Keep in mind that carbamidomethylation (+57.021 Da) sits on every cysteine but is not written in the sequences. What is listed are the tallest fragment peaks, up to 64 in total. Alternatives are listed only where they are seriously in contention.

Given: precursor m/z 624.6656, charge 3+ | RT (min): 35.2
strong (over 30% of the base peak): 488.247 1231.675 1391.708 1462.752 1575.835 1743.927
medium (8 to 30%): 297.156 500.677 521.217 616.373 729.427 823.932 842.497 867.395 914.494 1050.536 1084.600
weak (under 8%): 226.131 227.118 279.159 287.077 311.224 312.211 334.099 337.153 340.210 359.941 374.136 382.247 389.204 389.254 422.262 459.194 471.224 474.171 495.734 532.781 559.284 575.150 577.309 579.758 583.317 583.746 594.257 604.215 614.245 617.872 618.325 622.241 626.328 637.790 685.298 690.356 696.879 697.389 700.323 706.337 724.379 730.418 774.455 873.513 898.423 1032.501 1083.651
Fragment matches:
297.156: b4
471.224: y4-17
488.247: y4
729.427: y6
823.932: y15(2+)
1231.675: y11
1391.708: y12
1462.752: y13
1575.835: y14
1743.927: y16
Matches:
* AGPAIACGNAFILKPSER | confident
Molecular formula: C82H134N24O24S
Calculated monoisotopic mass: 1870.9724 Da
Precursor error: +1.4 ppm
Intensity explained: 52%
Cleavages seen: 8 of 17
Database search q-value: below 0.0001
Species: Brucella abortus
Residues whose order the peaks leave open: A1-G2, G8-I12, L13-K14, P15-R18

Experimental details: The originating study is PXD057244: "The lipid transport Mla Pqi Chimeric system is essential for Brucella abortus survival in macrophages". The sample material stems from Brucella abortus. The sample: material: cell lysate; extract: Strep-tag affinity pull-down of MpcA (MagStrep XT beads). The protease here was trypsin. The instrument was timsTOF Pro.